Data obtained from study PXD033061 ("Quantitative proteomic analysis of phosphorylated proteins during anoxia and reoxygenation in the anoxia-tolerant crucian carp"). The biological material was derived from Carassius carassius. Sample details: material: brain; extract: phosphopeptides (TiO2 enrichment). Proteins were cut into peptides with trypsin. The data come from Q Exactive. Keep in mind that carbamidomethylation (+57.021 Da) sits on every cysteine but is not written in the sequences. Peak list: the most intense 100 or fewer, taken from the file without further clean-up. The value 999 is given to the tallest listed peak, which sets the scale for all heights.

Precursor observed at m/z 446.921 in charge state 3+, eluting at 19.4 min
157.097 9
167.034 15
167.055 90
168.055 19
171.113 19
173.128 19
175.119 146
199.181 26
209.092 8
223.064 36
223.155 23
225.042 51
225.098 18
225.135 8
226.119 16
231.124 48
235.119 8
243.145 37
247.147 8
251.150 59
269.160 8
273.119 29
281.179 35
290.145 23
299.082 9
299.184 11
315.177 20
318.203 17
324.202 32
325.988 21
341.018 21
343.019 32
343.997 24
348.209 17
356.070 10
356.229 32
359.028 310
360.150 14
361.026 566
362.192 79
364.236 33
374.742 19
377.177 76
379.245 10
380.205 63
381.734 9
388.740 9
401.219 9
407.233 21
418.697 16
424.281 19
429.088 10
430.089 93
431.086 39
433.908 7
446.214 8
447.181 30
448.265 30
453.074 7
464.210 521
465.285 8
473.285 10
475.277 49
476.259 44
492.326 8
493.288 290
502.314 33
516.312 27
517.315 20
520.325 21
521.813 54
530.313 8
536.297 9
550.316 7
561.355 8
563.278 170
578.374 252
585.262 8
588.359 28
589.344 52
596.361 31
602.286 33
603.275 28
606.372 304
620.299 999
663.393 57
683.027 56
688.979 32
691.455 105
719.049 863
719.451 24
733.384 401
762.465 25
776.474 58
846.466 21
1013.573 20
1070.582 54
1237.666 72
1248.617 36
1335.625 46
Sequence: NKHLIIGVSSDR 0.99
Formula: C57H99N19O18
Theoretical neutral mass: 1337.7415 Da
Explained intensity: 53%
Measured neutral mass: 1337.741 Da
Residues whose order the peaks leave open: N1-K2
Annotation: y1 175.119, y2 290.145, y3 377.177, y4 464.210, y5 563.278, y6 620.299, y7 733.384, y8 846.466, b2 243.145, b3 380.205, b4 493.288, b4²⁺ 247.147, b5 606.372, b6 719.451, b7 776.474, b7²⁺ 388.740, y2-NH3 273.119, y3-NH3 360.150, y6-H2O 602.286, y6-NH3 603.275, b2-H2O 225.135, b2-NH3 226.119, b3-H2O 362.192, b4-H2O 475.277, b4-NH3 476.259, b5-H2O 588.359, b5-NH3 589.344, a5 578.374, internal GV 157.097, internal IG 171.113, internal HL-CO 223.155, internal HL 251.150, internal HLI 364.236, internal KHL 379.245, internal KHLI 492.326